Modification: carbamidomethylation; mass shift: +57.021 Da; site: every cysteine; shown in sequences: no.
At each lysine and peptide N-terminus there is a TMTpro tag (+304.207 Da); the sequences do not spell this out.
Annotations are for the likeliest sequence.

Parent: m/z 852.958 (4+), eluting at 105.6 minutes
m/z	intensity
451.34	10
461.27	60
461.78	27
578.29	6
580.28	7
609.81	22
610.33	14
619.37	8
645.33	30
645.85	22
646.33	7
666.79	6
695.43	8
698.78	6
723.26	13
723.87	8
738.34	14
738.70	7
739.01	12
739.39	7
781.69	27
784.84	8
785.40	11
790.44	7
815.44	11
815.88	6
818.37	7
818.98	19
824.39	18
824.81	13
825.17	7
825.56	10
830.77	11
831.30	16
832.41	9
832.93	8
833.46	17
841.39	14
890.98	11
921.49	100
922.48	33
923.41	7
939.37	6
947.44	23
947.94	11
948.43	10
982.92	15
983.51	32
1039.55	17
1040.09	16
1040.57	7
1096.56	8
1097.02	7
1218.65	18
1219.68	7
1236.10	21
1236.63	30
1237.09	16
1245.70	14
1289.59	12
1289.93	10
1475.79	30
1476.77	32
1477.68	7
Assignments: 451.34 y1 +K; 580.28 y2 +E; 695.43 y3 +D; 824.39 y4 +E; 921.49 y5 +P; 461.27 y5 2+; 1218.65 y8 +PSI; 609.81 y8 2+; 666.79 y9 2+ +N; 723.26 y10 2+ +I; 619.37 b3 +SQV; 833.46 b5 +TL; 841.39 b13 2+; 982.92 b16 2+ +VIA; 1039.55 b17 2+ +I; 1096.56 b18 2+ +N; 815.44 b5-H2O or y12 2+; 947.44 b6 or b15 2+; 922.48 y5 isotope; 1219.68 y8 isotope
Peptide candidates: {"SQVTLNNNGYDGIVIAINPSIPEDEK": "90%"}
Calculated monoisotopic mass: 3407.8070 Da; Share of listed intensity explained: 41%; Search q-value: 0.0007; Measured neutral mass: 3407.803 Da; Residues the ladder does not order: S1-V3, T4-L5, N6-I13, V14-A16, P19-I21

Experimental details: Organism: Macaca mulatta. The sample: run type: fraction series; material: seminal fluid; mixed conditions: pre-THC, moderate THC, heavy THC and post-discontinuation samples plus pooled reference. The enzyme used for digestion was trypsin. MS used: Orbitrap Fusion. Fragments were measured at unit resolution, so match them within 0.5 m/z.